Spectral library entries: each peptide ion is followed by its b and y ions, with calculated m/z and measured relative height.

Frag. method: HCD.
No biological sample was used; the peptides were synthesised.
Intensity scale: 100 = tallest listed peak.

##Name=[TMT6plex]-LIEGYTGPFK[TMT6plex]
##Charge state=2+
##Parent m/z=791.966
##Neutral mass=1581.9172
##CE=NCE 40
|| m/z || intensité || attribution ||
|| 343.254 || 100 || b1 ||
|| 376.276 || 46 || y1 ||
|| 456.338 || 39 || b2 ||
|| 585.381 || 35 || b3 ||
|| 620.397 || 33 || y3 ||
|| 642.402 || 33 || b4 ||
|| 677.418 || 48 || y4 ||
|| 778.466 || 37 || y5 ||
|| 805.466 || 22 || b5 ||
|| 906.513 || 13 || b6 ||
|| 941.529 || 7 || y6 ||
|| 963.535 || 12 || b7 ||
|| 998.551 || 17 || y7 ||
|| 1060.588 || 1 || b8 ||
|| 1127.593 || 13 || y8 ||
|| 1207.656 || 2 || b9 ||
|| 1240.677 || 8 || y9 ||
END

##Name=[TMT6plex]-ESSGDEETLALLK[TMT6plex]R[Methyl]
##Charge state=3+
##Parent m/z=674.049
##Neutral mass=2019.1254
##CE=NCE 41
|| m/z || intensité || attribution ||
|| 189.135 || 93 || y1 ||
|| 273.700 || 3 || y2++ ||
|| 330.242 || 2 || y3++ ||
|| 359.213 || 44 || b1 ||
|| 386.784 || 5 || y4++ ||
|| 422.303 || 11 || y5++ ||
|| 446.245 || 22 || b2 ||
|| 478.845 || 10 || y6++ ||
|| 529.368 || 28 || y7++ ||
|| 533.277 || 17 || b3 ||
|| 546.393 || 10 || y2 ||
|| 590.298 || 22 || b4 ||
|| 593.890 || 13 || y8++ ||
|| 658.411 || 38 || y9++ ||
|| 659.477 || 11 || y3 ||
|| 705.325 || 100 || b5 ||
|| 715.924 || 5 || y10++ ||
|| 744.435 || 6 || y11++ ||
|| 772.561 || 16 || y4 ||
|| 787.951 || 10 || y12++ ||
|| 831.467 || 32 || y13++ ||
|| 834.368 || 57 || b6 ||
|| 843.598 || 32 || y5 ||
|| 916.506 || 5 || b13++ ||
|| 956.682 || 17 || y6 ||
|| 963.410 || 46 || b7 ||
|| 1057.729 || 11 || y7 ||
|| 1064.458 || 34 || b8 ||
|| 1177.542 || 10 || b9 ||
|| 1186.772 || 6 || y8 ||
|| 1248.579 || 17 || b10 ||
|| 1315.815 || 5 || y9 ||
|| 1361.663 || 7 || b11 ||
|| 1474.747 || 3 || b12 ||
END

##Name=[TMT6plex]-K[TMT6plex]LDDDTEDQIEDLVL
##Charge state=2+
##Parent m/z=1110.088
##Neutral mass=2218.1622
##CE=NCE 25
|| m/z || intensité || attribution ||
|| 231.170 || 1 || y2 ||
|| 587.428 || 2 || b1 ||
|| 638.345 || 2 || b7++ ||
|| 695.859 || 14 || b8++ ||
|| 759.888 || 18 || b9++ ||
|| 815.539 || 5 || b3 ||
|| 816.430 || 20 || b10++ ||
|| 829.467 || 1 || y7 ||
|| 880.951 || 19 || b11++ ||
|| 938.465 || 100 || b12++ ||
|| 995.007 || 82 || b13++ ||
|| 1044.541 || 53 || b14++ ||
|| 1275.683 || 1 || b7 ||
|| 1390.710 || 3 || b8 ||
|| 1631.853 || 1 || b10 ||
END

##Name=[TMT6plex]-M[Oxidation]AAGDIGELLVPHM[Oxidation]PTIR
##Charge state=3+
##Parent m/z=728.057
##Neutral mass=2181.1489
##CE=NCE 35
|| m/z || intensité || attribution ||
|| 175.119 || 10 || y1 ||
|| 288.203 || 2 || y2 ||
|| 377.206 || 5 || b1 ||
|| 385.703 || 19 || y6++ ||
|| 434.229 || 32 || y7++ ||
|| 448.243 || 5 || b2 ||
|| 483.763 || 3 || y8++ ||
|| 486.303 || 24 || y4 ||
|| 519.280 || 6 || b3 ||
|| 576.301 || 3 || b4 ||
|| 633.339 || 13 || y5 ||
|| 691.328 || 56 || b5 ||
|| 770.398 || 6 || y6 ||
|| 861.434 || 31 || b7 ||
|| 867.451 || 74 || y7 ||
|| 966.519 || 13 || y8 ||
|| 990.476 || 100 || b8 ||
|| 1079.603 || 6 || y9 ||
|| 1103.560 || 37 || b9 ||
|| 1192.687 || 2 || y10 ||
|| 1216.645 || 15 || b10 ||
|| 1315.713 || 8 || b11 ||
END

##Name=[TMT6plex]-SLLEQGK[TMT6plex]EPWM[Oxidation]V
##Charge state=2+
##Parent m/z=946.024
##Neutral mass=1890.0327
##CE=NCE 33
|| m/z || intensité || attribution ||
|| 265.122 || 7 || y2 ||
|| 317.202 || 19 || b1 ||
|| 430.286 || 27 || b2 ||
|| 451.201 || 3 || y3 ||
|| 543.370 || 26 || b3 ||
|| 548.254 || 16 || y4 ||
|| 607.879 || 16 || b7++ ||
|| 672.413 || 100 || b4 ||
|| 720.927 || 15 || b9++ ||
|| 800.472 || 48 || b5 ||
|| 813.966 || 57 || b10++ ||
|| 857.493 || 5 || b6 ||
|| 887.484 || 23 || b11++ ||
|| 1034.554 || 2 || y6 ||
|| 1091.576 || 6 || y7 ||
|| 1214.751 || 7 || b7 ||
|| 1219.634 || 4 || y8 ||
|| 1343.793 || 17 || b8 ||
|| 1348.677 || 3 || y9 ||
|| 1461.761 || 3 || y10 ||
END

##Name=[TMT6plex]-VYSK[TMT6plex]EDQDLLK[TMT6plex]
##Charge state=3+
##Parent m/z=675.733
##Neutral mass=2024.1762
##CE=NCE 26
|| m/z || intensité || attribution ||
|| 329.239 || 10 || b1 ||
|| 376.276 || 13 || y1 ||
|| 468.800 || 5 || b4++ ||
|| 489.360 || 7 || y2 ||
|| 492.302 || 4 || b2 ||
|| 533.321 || 9 || b5++ ||
|| 590.834 || 100 || b6++ ||
|| 602.444 || 28 || y3 ||
|| 654.864 || 7 || b7++ ||
|| 712.377 || 66 || b8++ ||
|| 717.471 || 5 || y4 ||
|| 723.932 || 3 || y8++ ||
|| 767.448 || 6 || y9++ ||
|| 768.919 || 13 || b9++ ||
|| 825.461 || 13 || b10++ ||
|| 845.529 || 38 || y5 ||
|| 848.980 || 29 || y10++ ||
|| 960.556 || 5 || y6 ||
|| 1089.599 || 2 || y7 ||
|| 1180.661 || 2 || b6 ||
END

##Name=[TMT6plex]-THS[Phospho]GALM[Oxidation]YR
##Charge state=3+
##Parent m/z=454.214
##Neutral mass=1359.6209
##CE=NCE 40
|| m/z || intensité || attribution ||
|| 175.119 || 100 || y1 ||
|| 234.642 || 53 || b2++ ||
|| 318.141 || 17 || b3++ ||
|| 331.218 || 63 || b1 ||
|| 338.182 || 55 || y2 ||
|| 346.652 || 22 || b4++ ||
|| 382.171 || 18 || b5++ ||
|| 468.277 || 27 || b2 ||
|| 485.218 || 27 || y3 ||
|| 598.302 || 27 || y4 ||
|| 669.339 || 10 || y5 ||
|| 726.360 || 9 || y6 ||
END

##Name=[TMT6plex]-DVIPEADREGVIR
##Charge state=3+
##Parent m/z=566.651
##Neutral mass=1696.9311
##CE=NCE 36
|| m/z || intensité || attribution ||
|| 175.119 || 70 || y1 ||
|| 288.203 || 5 || y2 ||
|| 345.197 || 33 || b1 ||
|| 365.222 || 63 || y6++ ||
|| 422.735 || 2 || y7++ ||
|| 444.266 || 67 || b2 ||
|| 458.254 || 60 || y8++ ||
|| 557.350 || 100 || b3 ||
|| 571.302 || 25 || y10++ ||
|| 573.336 || 19 || y5 ||
|| 627.844 || 12 || y11++ ||
|| 656.341 || 13 || b10++ ||
|| 677.378 || 25 || y12++ ||
|| 705.875 || 31 || b11++ ||
|| 729.437 || 4 || y6 ||
|| 762.417 || 13 || b12++ ||
|| 783.445 || 19 || b5 ||
|| 969.509 || 7 || b7 ||
END

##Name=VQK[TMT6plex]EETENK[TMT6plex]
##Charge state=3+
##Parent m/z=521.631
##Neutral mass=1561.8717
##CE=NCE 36
|| m/z || intensité || attribution ||
|| 228.134 || 39 || b2 ||
|| 293.200 || 37 || b3++ ||
|| 357.721 || 12 || b4++ ||
|| 376.276 || 51 || y1 ||
|| 422.242 || 5 || b5++ ||
|| 490.319 || 100 || y2 ||
|| 585.392 || 15 || b3 ||
|| 619.361 || 66 || y3 ||
|| 668.380 || 95 || y7++ ||
|| 714.435 || 14 || b4 ||
|| 720.409 || 95 || y4 ||
|| 732.409 || 12 || y8++ ||
|| 843.477 || 10 || b5 ||
|| 849.452 || 23 || y5 ||
|| 978.494 || 10 || y6 ||
END